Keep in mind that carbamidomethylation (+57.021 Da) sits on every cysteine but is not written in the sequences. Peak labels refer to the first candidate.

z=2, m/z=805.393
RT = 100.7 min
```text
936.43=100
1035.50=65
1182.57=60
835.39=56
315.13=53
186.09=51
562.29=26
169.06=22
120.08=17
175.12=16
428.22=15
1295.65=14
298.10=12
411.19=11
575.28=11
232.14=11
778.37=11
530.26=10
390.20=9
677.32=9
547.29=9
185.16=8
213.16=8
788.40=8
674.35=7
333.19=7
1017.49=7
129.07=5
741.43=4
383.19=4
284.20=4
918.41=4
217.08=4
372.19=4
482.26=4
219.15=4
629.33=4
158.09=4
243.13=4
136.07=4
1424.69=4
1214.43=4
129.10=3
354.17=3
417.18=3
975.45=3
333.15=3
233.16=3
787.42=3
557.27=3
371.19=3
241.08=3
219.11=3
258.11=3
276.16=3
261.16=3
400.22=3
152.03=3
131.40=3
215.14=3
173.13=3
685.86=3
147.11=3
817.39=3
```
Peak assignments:
m/z 120.08: imm F
m/z 158.09: a2
m/z 169.06: b2-NH3
m/z 175.12: y1
m/z 186.09: b2
m/z 215.14: internal EL-CO
m/z 217.08: internal TD
m/z 233.16: internal LF-CO
m/z 243.13: internal EL
m/z 258.11: internal QE
m/z 261.16: internal LF
m/z 298.10: b3-NH3
m/z 315.13: b3
m/z 371.19: internal QEL
m/z 372.19: internal ELF-H2O
m/z 390.20: internal ELF
m/z 400.22: a4
m/z 411.19: b4-NH3
m/z 428.22: b4
m/z 547.29: a5
m/z 557.27: b5-H2O
m/z 562.29: y5
m/z 575.28: b5
m/z 677.32: y6
m/z 778.37: y7
m/z 835.39: y8
m/z 1017.49: y10-H2O
m/z 1035.50: y10
m/z 1182.57: y11
m/z 1295.65: y12
m/z 1424.69: y13
Sequences that fit:
1) GQELFISGTDSQTAR: 99%
Explained intensity: 68%
Bonds covered: 9 of 14
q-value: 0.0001

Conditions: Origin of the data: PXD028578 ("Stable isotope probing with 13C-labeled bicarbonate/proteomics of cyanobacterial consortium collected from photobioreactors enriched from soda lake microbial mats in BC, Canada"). Conditions of this sample: organism: cyanobacterial consortium (Candidatus Phormidium alkaliphilum with heterotrophic bacteria); material: cell pellet; treatment: 13C-bicarbonate (2% 13C); setting: stirred photobioreactor, 16:8 h light:dark. The digestion used trypsin. Mass spectrometer Q Exactive, fragmentation HCD.